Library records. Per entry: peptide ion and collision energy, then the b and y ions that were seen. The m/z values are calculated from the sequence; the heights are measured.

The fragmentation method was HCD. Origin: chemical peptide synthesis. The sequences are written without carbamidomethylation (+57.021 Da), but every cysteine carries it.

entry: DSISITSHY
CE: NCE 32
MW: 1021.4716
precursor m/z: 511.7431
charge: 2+
      M/Z rel. int.       ion
=============================
  182.081        21      y(1)
  203.066        20      b(2)
  316.150         5      b(3)
  319.140        44      y(2)
  403.182         6      b(4)
  406.172        23      y(3)
  410.714         1  y(7)(2+)
  507.220        36      y(4)
  620.304        25      y(5)
  707.336       100      y(6)
  820.420        12      y(7)
  907.452         1      y(8)
$$$$

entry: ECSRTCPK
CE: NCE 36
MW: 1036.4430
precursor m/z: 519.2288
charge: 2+
      M/Z rel. int.       ion
=============================
  147.113        41      y(1)
  244.166       100      y(2)
  454.707        34  y(7)(2+)
  748.377        36      y(6)
  794.292        70      b(6)
  908.408        25      y(7)
$$$$

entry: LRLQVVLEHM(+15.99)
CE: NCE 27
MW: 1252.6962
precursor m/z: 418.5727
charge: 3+
      M/Z rel. int.       ion
=============================
  166.053         4      y(1)
  192.142         1  b(3)(2+)
  256.171        20  b(4)(2+)
  270.192         6      b(2)
  273.123         6  y(4)(2+)
  303.112        51      y(2)
  305.705         9  b(5)(2+)
  322.657         5  y(5)(2+)
  355.240         1  b(6)(2+)
  372.191         1  y(6)(2+)
  383.277         6      b(3)
  432.155        23      y(3)
  511.335        96      b(4)
  545.239        98      y(4)
  570.813         3  y(9)(2+)
  610.404       100      b(5)
  644.307        35      y(5)
  709.472        12      b(6)
  743.376         5      y(6)
  822.556         1      b(7)
  951.599         1      b(8)
$$$$

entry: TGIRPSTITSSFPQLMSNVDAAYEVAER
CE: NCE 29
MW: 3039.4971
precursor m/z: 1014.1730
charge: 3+
      M/Z rel. int.       ion
=============================
  175.119        11      y(1)
  304.162         7      y(2)
  375.199        14      y(3)
  428.262         9      b(4)
  464.267         6  b(9)(2+)
  474.267        13      y(4)
  603.310        18      y(5)
  737.388        16 b(14)(2+)
  766.373        27      y(6)
  793.930        26 b(15)(2+)
  826.478        14      b(8)
  837.410        24      y(7)
  896.930        31 y(16)(2+)
  908.447        31      y(8)
  970.465         9 y(17)(2+)
 1009.522        18 b(19)(2+)
 1023.474        62      y(9)
 1101.590        24     b(11)
 1122.543        27     y(10)
 1236.585        25     y(11)
 1248.658       100     b(12)
 1323.618        52     y(12)
 1454.658        31     y(13)
 1473.770        10     b(14)
 1567.742         8     y(14)
 1792.853        10     y(16)
$$$$

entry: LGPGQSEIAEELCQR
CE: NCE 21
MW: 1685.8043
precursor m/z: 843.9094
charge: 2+
      M/Z rel. int.       ion
=============================
  175.119         3      y(1)
  303.178         3      y(2)
  325.187         2      b(4)
  453.246         9      b(5)
  463.208         9      y(3)
  540.278         3      b(6)
  576.292         6      y(4)
  669.320         7      b(7)
  705.335         8      y(5)
  758.857       100 y(13)(2+)
  782.404        11      b(8)
  787.367        19 y(14)(2+)
  834.377        13      y(6)
  853.441         6      b(9)
  905.415        22      y(7)
  982.484         4     b(10)
 1018.499        11      y(8)
 1111.527         4     b(11)
 1147.541         7      y(9)
 1224.611         4     b(12)
 1234.573        17     y(10)
 1362.632         1     y(11)
 1384.641         1     b(13)
 1419.653         2     y(12)
 1512.700         1     b(14)
$$$$

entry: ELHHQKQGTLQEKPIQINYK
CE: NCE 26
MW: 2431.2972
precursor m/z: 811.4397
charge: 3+
      M/Z rel. int.       ion
=============================
  147.113        14      y(1)
  310.176        28      y(2)
  380.193        36      b(3)
  424.219        11      y(3)
  517.252        17      b(4)
  586.812        12 b(10)(2+)
  645.310         8      b(5)
  650.841        16 b(11)(2+)
  715.363        21 b(12)(2+)
  766.428         9 y(13)(2+)
  779.410        84 b(13)(2+)
  875.499       100      y(7)
  894.504        30 y(15)(2+)
  948.508        14 b(16)(2+)
  958.534        19 y(16)(2+)
 1003.594        21      y(8)
 1027.063        65 y(17)(2+)
 1062.071        12 b(18)(2+)
 1132.636        11      y(9)
$$$$

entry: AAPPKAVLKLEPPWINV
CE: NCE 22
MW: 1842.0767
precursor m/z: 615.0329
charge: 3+
      M/Z rel. int.       ion
=============================
  118.086        10      y(1)
  143.081         5      b(2)
  232.129        69      y(2)
  240.134         2      b(3)
  345.213        10      y(3)
  438.787         1  b(9)(2+)
  465.282         1      b(5)
  495.329         1 b(10)(2+)
  531.293         1      y(4)
  536.319         1      b(6)
  559.850        30 b(11)(2+)
  608.377         6 b(12)(2+)
  628.345         1      y(5)
  635.388         2      b(7)
  656.903         5 b(13)(2+)
  725.398        13      y(6)
  748.472         3      b(8)
  749.943        94 b(14)(2+)
  802.482         1 y(14)(2+)
  806.485       100 b(15)(2+)
  851.009         5 y(15)(2+)
  863.506        28 b(16)(2+)
  876.567         1      b(9)
  989.651         1     b(10)
 1118.693         1     b(11)
$$$$

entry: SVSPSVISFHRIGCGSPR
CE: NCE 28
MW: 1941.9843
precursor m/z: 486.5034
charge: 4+
      M/Z rel. int.       ion
=============================
  175.119        25      y(1)
  187.108        42      b(2)
  272.172         3      y(2)
  274.140         4      b(3)
  371.193         9      b(4)
  451.735         5  y(8)(2+)
  462.907        10 y(12)(3+)
  520.264        16  y(9)(2+)
  521.272         5 b(10)(2+)
  524.940        20 y(14)(3+)
  557.291        69 y(15)(3+)
  557.293        69      b(6)
  586.302        92 y(16)(3+)
  593.799        23 y(10)(2+)
  637.315        91 y(11)(2+)
  693.857       100 y(12)(2+)
  743.391        36 y(13)(2+)
  786.907        77 y(14)(2+)
$$$$

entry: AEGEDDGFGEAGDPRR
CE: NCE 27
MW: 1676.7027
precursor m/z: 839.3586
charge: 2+
      M/Z rel. int.       ion
=============================
  175.119        12      y(1)
  258.108         1      b(3)
  428.273       100      y(3)
  502.749         1  y(9)(2+)
  531.260        54 y(10)(2+)
  588.773        27 y(11)(2+)
  600.321         2      y(5)
  617.205         6      b(6)
  646.287         6 y(12)(2+)
  671.358         4      y(6)
  674.226         1      b(7)
  739.319        23 y(14)(2+)
  821.295         6      b(8)
  857.422         2      y(8)
 1007.359         6     b(10)
 1061.512         7     y(10)
 1078.396         3     b(11)
 1250.444        40     b(13)
 1503.598         3     b(15)
$$$$